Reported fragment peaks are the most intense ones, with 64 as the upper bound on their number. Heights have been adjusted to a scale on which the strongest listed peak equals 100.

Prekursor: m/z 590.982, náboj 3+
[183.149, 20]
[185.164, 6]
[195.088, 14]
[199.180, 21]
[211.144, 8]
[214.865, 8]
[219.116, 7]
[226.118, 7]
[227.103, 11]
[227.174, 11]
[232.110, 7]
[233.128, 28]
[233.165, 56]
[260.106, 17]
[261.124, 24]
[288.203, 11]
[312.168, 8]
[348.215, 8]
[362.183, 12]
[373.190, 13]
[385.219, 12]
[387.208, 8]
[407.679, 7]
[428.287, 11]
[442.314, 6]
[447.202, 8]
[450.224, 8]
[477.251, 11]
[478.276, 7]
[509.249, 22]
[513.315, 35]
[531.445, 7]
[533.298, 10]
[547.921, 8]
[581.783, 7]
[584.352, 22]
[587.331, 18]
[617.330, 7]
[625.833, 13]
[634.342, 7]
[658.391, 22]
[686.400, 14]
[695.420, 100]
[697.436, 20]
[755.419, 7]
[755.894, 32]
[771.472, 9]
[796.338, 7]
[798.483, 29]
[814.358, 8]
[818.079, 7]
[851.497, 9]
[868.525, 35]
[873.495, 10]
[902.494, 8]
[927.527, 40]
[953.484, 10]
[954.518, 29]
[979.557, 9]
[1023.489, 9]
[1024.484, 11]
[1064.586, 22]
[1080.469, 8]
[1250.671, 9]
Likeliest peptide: FLPYWHETIAPQIR, 0.99
Modified residues: none
Monoisotopic mass: 1769.9253 Da
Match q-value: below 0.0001
Taxon: Chlorobaculum tepidum
Precursor neutral mass: 1769.924 Da
Ion assignments: 233.17 a2 | 288.20 y2 | 447.20 internal-PYW | 513.32 y4 | 584.35 y5 | 625.83 y10 2+ | 697.44 y6 | 755.89 y12 2+ | 798.48 y7 | 814.36 internal-PYWHET | 927.53 y8 | 1064.59 y9 | 1250.67 y10
Likely also present: IRGPYVSQPIEQLLR (3+), giving 587.33 b5 | 658.39 y5 | 686.40 b6 | 771.47 y6 | 868.53 y7

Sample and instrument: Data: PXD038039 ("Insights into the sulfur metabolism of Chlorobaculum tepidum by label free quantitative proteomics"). Organism(s): Chlorobaculum tepidum TLS. Experimental condition: material: whole cell lysate; time: 40 hours post incubation. Proteins were subjected to digestion with trypsin. Fragmentation type: HCD.